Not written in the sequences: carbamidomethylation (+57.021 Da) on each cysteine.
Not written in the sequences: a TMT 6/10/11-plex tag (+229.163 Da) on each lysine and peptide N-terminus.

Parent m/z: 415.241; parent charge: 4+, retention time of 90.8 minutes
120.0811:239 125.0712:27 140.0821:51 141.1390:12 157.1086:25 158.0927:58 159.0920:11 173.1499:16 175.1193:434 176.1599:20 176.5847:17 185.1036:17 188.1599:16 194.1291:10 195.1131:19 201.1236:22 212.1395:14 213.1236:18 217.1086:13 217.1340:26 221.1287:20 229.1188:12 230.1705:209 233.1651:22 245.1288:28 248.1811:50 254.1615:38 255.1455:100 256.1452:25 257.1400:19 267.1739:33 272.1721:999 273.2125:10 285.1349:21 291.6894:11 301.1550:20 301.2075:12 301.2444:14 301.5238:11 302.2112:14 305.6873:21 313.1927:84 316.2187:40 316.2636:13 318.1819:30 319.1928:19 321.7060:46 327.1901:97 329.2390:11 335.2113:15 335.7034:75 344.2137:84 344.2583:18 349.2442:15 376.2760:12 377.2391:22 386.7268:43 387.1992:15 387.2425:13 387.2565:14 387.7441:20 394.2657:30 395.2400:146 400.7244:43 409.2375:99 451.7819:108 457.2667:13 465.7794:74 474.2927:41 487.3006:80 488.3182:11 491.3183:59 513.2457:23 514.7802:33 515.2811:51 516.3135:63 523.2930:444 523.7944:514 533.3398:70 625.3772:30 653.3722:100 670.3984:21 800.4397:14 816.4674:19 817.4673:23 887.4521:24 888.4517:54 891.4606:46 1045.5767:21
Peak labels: 120.0811 Imm-F, 157.1086 y1-H2O, 158.0927 y1-NH3, 175.1193 y1, 201.1236 int. LD-CO, 229.1188 int. LD, 230.1705 cleaved tag, 254.1615 y2-H2O, 255.1455 y2-NH3, 257.1400 int. HF-CO, 267.1739 b2(2+), 272.1721 y2, 285.1349 int. HF, 327.1901 b3-NH3(2+), 335.7034 b3(2+), 349.2442 a1, 377.2391 b1, 387.1992 y3, 400.7244 b4-NH3(2+), 409.2375 b4(2+), 457.2667 b5-NH3(2+), 465.7794 b5(2+), 513.2457 int. HFLD, 514.7802 b6-NH3(2+), 516.3135 b2-NH3, 523.2930 b6(2+), 523.7944 b6(2+) M+1, 533.3398 b2, 653.3722 b3-NH3, 670.3984 b3, 800.4397 b4-NH3, 817.4673 b4, 1045.5767 b6
Match: FRHFLDIIDPR (high, 99%)
Elemental formula: C75[13C]4H121N20[15N]O18
Calculated monoisotopic mass: 1656.9303 Da
Share of listed intensity explained: 70%
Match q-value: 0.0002
Precursor neutral mass: 1656.935 Da
Residues the ladder does not order: none

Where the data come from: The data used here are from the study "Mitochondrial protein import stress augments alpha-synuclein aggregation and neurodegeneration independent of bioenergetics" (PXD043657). The sample under study is from Mus musculus. The sample: material: spinal cord, Triton X-100 insoluble fraction; extract: 0.5% Triton X-100 insoluble fraction. Enzyme used for proteolysis: trypsin. Note that the instrument was Orbitrap Fusion Lumos.